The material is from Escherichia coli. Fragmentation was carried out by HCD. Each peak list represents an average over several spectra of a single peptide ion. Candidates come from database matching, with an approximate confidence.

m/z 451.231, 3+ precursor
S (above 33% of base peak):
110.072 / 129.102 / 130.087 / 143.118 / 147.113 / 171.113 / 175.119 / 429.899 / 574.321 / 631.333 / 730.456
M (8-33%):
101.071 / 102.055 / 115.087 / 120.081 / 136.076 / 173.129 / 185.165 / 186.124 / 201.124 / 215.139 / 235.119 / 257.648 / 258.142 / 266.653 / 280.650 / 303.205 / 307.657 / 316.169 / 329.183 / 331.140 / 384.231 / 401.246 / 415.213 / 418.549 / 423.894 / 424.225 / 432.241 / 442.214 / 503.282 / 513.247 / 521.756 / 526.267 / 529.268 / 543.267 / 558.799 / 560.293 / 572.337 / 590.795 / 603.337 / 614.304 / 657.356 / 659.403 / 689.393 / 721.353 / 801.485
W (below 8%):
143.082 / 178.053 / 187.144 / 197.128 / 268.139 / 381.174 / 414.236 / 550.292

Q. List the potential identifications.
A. QRFQAM(ox)AAEGVK
Match probability: 99%

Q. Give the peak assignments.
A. 101.071 a1 | 102.055 immonium E | 120.081 immonium F | 129.102 y1-H2O | 130.087 y1-NH3 | 147.113 y1 | 268.139 b2-NH3 | 280.650 b4++ | 303.205 y3 | 307.657 b5-NH3++ | 316.169 b5++ | 381.174 b6-NH3++ | 414.236 y4-H2O | 415.213 b3-NH3 | 429.899 prec-CH4SO+++ | 432.241 b3 | 503.282 y5 | 543.267 b4-NH3 | 560.293 b4 | 574.321 y6 | 603.337 a5 | 614.304 b5-NH3 | 631.333 b5 | 657.356 y7-CH4SO | 721.353 y7

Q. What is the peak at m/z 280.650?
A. The m/z 280.650 peak is b4++, meaning the first 4 residues (QRFQ), charge 2+.

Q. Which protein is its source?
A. FKBP-type 22 kDa peptidyl-prolyl cis-trans isomerase (fklB, P0A9L3), residues 75 to 86.

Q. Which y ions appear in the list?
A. y1, y3, y5, y6 and y7.